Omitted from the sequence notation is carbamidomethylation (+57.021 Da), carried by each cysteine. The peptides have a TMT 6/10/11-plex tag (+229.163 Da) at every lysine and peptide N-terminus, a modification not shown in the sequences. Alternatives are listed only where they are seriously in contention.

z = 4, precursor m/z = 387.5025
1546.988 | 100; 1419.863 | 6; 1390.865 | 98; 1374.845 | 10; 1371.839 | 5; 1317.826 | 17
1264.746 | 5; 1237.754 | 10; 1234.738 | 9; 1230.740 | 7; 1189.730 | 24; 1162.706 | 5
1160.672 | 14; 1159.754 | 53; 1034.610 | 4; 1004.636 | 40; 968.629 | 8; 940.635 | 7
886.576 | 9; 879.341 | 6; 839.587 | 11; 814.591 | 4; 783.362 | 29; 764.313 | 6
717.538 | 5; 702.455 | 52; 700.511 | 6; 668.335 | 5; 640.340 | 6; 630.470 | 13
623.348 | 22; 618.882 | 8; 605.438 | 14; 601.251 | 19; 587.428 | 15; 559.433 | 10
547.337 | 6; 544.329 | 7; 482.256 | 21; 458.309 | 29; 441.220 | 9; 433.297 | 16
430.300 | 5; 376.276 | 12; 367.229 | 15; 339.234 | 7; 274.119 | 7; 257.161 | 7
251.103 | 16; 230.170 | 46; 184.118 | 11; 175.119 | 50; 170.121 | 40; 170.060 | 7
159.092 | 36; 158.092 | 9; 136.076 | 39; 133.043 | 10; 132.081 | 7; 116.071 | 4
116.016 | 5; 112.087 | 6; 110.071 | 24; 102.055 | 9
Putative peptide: KLREEGK, strong, 90%
Molecular formula: C60[13C]12H126N15[15N]3O18
Precursor error: -0.1 ppm
Explained intensity: 22%
Bonds covered: 4 of 6
Source protein: GMP synthase [glutamine-hydrolyzing] (GMPS, P49915)
Protein's organism: Homo sapiens
Precursor neutral mass: 1545.981 Da
Residues the ladder does not order: R3-E5
Annotated peaks: 102.06 immonium E | 112.09 immonium R-NH3 | 230.17 tag ion | 376.28 y1 | 433.30 y2 | 544.33 y3-H2O | 559.43 a1 | 587.43 b1 | 700.51 b2 | 839.59 b3-NH3 | 968.63 b4-NH3 | 1546.99 precursor

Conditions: Material from Homo sapiens was analysed. The sample: material: esophageal biopsy; multiplexed: Barrett's esophagus, paired adjacent normal and non-Barrett's control biopsies. Proteolytic enzyme: trypsin. Data acquired on Q Exactive HF-X. Charge deconvolution was applied to those fragments whose charge was readable.